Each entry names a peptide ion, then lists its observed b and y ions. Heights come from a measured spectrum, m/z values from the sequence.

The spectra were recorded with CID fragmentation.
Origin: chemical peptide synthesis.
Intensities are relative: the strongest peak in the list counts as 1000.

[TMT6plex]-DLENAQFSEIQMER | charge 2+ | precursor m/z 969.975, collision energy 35
* 345.1971 -> 480 b1;
* 435.2020 -> 107 y3;
* 458.2812 -> 187 b2;
* 520.2475 -> 40 y8²⁺;
* 563.2606 -> 147 y4;
* 584.2768 -> 27 y9²⁺;
* 587.3238 -> 1000 b3;
* 676.3447 -> 586 y5;
* 701.3668 -> 573 b4;
* 741.3381 -> 67 y12²⁺;
* 772.4039 -> 293 b5;
* 797.8801 -> 13 y13²⁺;
* 805.3873 -> 200 y6;
* 892.4193 -> 707 y7;
* 900.4624 -> 626 b6;
* 1039.4877 -> 480 y8;
* 1047.5309 -> 400 b7;
* 1134.5629 -> 160 b8;
* 1167.5463 -> 347 y9;
* 1238.5834 -> 467 y10;
* 1263.6055 -> 453 b9;
* 1352.6263 -> 547 y11;
* 1376.6896 -> 440 b10;
* 1481.6689 -> 187 y12;
* 1504.7480 -> 93 b11;
* 1594.7529 -> 347 y13;
* 1764.8312 -> 227 b13

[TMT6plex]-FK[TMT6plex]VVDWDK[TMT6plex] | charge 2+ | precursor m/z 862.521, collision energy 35
* 376.2757 -> 510 y1;
* 377.2386 -> 70 b1;
* 491.3027 -> 40 y2;
* 524.3338 -> 90 b5²⁺;
* 617.3734 -> 20 b6²⁺;
* 674.8869 -> 160 b7²⁺;
* 677.3820 -> 820 y3;
* 734.4965 -> 140 b2;
* 792.4089 -> 110 y4;
* 833.5649 -> 130 b3;
* 891.4774 -> 80 y5;
* 932.6334 -> 110 b4;
* 990.5458 -> 90 y6;
* 1047.6603 -> 1000 b5;
* 1233.7396 -> 40 b6;
* 1347.8037 -> 70 y7;
* 1348.7666 -> 520 b7

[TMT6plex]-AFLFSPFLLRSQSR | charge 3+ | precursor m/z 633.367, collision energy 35
* 262.1510 -> 30 y2;
* 301.2073 -> 200 b1;
* 317.1750 -> 10 y5²⁺;
* 373.7170 -> 30 y6²⁺;
* 390.2096 -> 70 y3;
* 430.2591 -> 40 y7²⁺;
* 448.2757 -> 290 b2;
* 477.2416 -> 400 y4;
* 503.7932 -> 10 y8²⁺;
* 552.3196 -> 160 y9²⁺;
* 561.3598 -> 560 b3;
* 595.8356 -> 140 y10²⁺;
* 669.3699 -> 180 y11²⁺;
* 708.4282 -> 440 b4;
* 711.4290 -> 280 b10²⁺;
* 725.9119 -> 360 y12²⁺;
* 746.4268 -> 40 y6;
* 754.9450 -> 50 b11²⁺;
* 795.4603 -> 680 b5;
* 799.4461 -> 1000 y13²⁺;
* 818.9742 -> 250 b12²⁺;
* 859.5108 -> 10 y7;
* 862.4903 -> 630 b13²⁺;
* 1039.5814 -> 210 b7;
* 1103.6320 -> 20 y9;
* 1152.6655 -> 80 b8;
* 1190.6641 -> 10 y10;
* 1265.7495 -> 10 b9

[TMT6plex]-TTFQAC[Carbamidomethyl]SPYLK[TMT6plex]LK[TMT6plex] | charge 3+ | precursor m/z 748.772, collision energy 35
* 331.2179 -> 161 b1;
* 376.2757 -> 290 y1;
* 423.8125 -> 113 y3²⁺;
* 432.2656 -> 177 b2;
* 480.3545 -> 242 y4²⁺;
* 489.3598 -> 484 y2;
* 579.3340 -> 258 b3;
* 610.4125 -> 1000 y6²⁺;
* 653.9286 -> 403 y7²⁺;
* 707.3926 -> 339 b4;
* 733.9439 -> 791 y8²⁺;
* 769.4625 -> 323 y9²⁺;
* 778.4297 -> 226 b5;
* 833.4918 -> 274 y10²⁺;
* 846.6177 -> 258 y3;
* 878.4788 -> 774 b11²⁺;
* 907.0259 -> 371 y11²⁺;
* 935.0209 -> 484 b12²⁺;
* 938.4603 -> 210 b6;
* 957.5498 -> 629 y12²⁺;
* 959.7018 -> 145 y4;
* 1025.4923 -> 387 b7;
* 1122.7651 -> 81 y5;
* 1219.8179 -> 194 y6;
* 1285.6084 -> 81 b9;
* 1306.8499 -> 65 y7;
* 1398.6925 -> 65 b10;
* 1466.8805 -> 32 y8;
* 1537.9176 -> 16 y9

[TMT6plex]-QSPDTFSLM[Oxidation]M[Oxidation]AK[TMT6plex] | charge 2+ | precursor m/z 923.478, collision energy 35
* 358.2288 -> 180 b1;
* 376.2757 -> 180 y1;
* 445.2608 -> 250 b2;
* 447.3128 -> 40 y2;
* 471.2535 -> 50 y6²⁺;
* 544.7877 -> 20 y7²⁺;
* 594.3483 -> 60 y3;
* 657.3405 -> 1000 b4;
* 701.3514 -> 20 y10²⁺;
* 741.3837 -> 50 y4;
* 744.8674 -> 70 y11²⁺;
* 758.3882 -> 110 b5;
* 854.4677 -> 30 y5;
* 905.4566 -> 230 b6;
* 941.4998 -> 50 y6;
* 992.4886 -> 40 b7;
* 1088.5681 -> 50 y7;
* 1105.5728 -> 120 b8;
* 1189.6158 -> 500 y8;
* 1252.6082 -> 70 b9;
* 1399.6436 -> 20 b10;
* 1401.6956 -> 170 y10;
* 1470.6807 -> 110 b11;
* 1488.7275 -> 160 y11

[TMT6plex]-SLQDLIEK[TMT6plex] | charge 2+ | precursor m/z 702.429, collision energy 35
* 317.2022 -> 110 b1;
* 376.2757 -> 260 y1;
* 430.2863 -> 140 b2;
* 505.3183 -> 280 y2;
* 558.3448 -> 170 b3;
* 618.4024 -> 210 y3;
* 673.3718 -> 1000 b4;
* 731.4865 -> 800 y4;
* 786.4559 -> 230 b5;
* 846.5134 -> 190 y5;
* 899.5400 -> 240 b6;
* 974.5720 -> 120 y6;
* 1028.5825 -> 240 b7;
* 1087.6560 -> 100 y7

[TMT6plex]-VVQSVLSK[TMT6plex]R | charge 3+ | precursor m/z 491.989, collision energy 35
* 175.1190 -> 267 y1;
* 310.2081 -> 67 y3²⁺;
* 329.2386 -> 233 b1;
* 366.7501 -> 100 y4²⁺;
* 416.2843 -> 100 y5²⁺;
* 428.3070 -> 233 b2;
* 459.8003 -> 100 y6²⁺;
* 523.8296 -> 200 y7²⁺;
* 556.3656 -> 267 b3;
* 573.3638 -> 900 y8²⁺;
* 619.4089 -> 100 y3;
* 643.3976 -> 467 b4;
* 650.4236 -> 1000 b8²⁺;
* 732.4929 -> 100 y4;
* 742.4661 -> 333 b5;
* 855.5501 -> 100 b6;
* 918.5934 -> 67 y6;
* 942.5822 -> 33 b7

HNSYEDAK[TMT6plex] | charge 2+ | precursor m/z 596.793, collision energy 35
* 252.1091 -> 340 b2;
* 339.1411 -> 20 b3;
* 346.1948 -> 30 y4²⁺;
* 373.6407 -> 50 b6²⁺;
* 376.2757 -> 510 y1;
* 409.1592 -> 120 b7²⁺;
* 427.7265 -> 180 y5²⁺;
* 447.3128 -> 670 y2;
* 471.2425 -> 80 y6²⁺;
* 502.2045 -> 340 b4;
* 528.2640 -> 240 y7²⁺;
* 562.3398 -> 720 y3;
* 631.2471 -> 110 b5;
* 691.3824 -> 420 y4;
* 746.2740 -> 530 b6;
* 817.3111 -> 150 b7;
* 854.4457 -> 400 y5;
* 941.4777 -> 1000 y6;
* 1055.5206 -> 360 y7

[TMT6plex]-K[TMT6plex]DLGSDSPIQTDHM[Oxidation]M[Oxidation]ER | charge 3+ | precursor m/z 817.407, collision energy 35
* 351.7312 -> 200 b2²⁺;
* 537.8134 -> 800 b6²⁺;
* 581.3294 -> 133 b7²⁺;
* 629.8558 -> 67 b8²⁺;
* 645.2843 -> 67 y10²⁺;
* 686.3978 -> 200 b9²⁺;
* 688.8003 -> 267 y11²⁺;
* 702.4550 -> 200 b2;
* 735.2913 -> 333 y5;
* 746.3138 -> 67 y12²⁺;
* 750.4271 -> 200 b10²⁺;
* 789.8298 -> 1000 y13²⁺;
* 800.9510 -> 267 b11²⁺;
* 850.3182 -> 67 y6;
* 858.4644 -> 467 b12²⁺;
* 926.9939 -> 67 b13²⁺;
* 951.3659 -> 67 y7;
* 1074.6195 -> 267 b6;
* 1079.4244 -> 67 y8;
* 1138.5505 -> 200 b16²⁺;
* 1161.6516 -> 67 b7;
* 1376.5933 -> 133 y11